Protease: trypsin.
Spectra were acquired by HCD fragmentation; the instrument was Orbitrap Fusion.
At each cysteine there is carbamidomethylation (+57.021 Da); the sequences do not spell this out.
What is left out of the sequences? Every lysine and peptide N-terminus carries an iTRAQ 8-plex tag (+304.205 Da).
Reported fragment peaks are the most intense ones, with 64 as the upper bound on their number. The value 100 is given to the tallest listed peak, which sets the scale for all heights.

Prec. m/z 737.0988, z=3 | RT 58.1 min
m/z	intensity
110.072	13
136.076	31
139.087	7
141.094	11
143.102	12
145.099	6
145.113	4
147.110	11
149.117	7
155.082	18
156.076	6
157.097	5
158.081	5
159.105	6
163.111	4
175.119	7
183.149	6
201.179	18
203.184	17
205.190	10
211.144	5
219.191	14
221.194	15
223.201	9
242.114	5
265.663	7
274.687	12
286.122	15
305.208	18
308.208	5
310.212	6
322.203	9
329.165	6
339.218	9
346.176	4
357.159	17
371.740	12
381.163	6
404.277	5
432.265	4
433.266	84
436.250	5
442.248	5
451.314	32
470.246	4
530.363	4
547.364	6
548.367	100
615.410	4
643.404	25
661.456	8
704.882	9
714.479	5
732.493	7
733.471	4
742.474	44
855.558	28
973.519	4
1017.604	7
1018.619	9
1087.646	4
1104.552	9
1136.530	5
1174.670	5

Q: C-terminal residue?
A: Residue: lysine (K).

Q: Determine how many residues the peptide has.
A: The peptide has 15 residues.

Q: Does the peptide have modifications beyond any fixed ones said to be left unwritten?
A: None to report.

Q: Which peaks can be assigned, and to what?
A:
  451.31 y1
  548.37 y2
  274.69 y2(2+)
  661.46 y3
  732.49 y4
  432.27 y5(2+)
  1017.60 y7
  433.27 b1
  643.40 b3
  742.47 b4
  855.56 b5
  1018.62 b6
  714.48 y4-H2O
  1087.65 b7-H2O
  1174.67 b8-H2O
  615.41 a3
  155.08 internal-PG
  183.15 internal-PL-CO
  211.14 internal-PL
  242.11 internal-SPG
  286.12 internal-PGM
  310.21 internal-PLV
  357.16 internal-PGMA
  136.08 imm Y

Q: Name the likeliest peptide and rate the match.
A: QPLVIYSSPGMALPK
Estimated probability: 99%

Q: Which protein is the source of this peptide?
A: Carnitine O-acetyltransferase (CRAT, A0A287A2X3), residues 231 to 245 (not unique: other genes encoding it, 13).

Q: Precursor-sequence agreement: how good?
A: Referenced to the computed m/z of 737.1007, the error is -2.5 ppm.

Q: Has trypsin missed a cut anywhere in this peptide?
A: None.

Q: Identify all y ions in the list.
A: y1, y2, y3, y4, y5 and y7.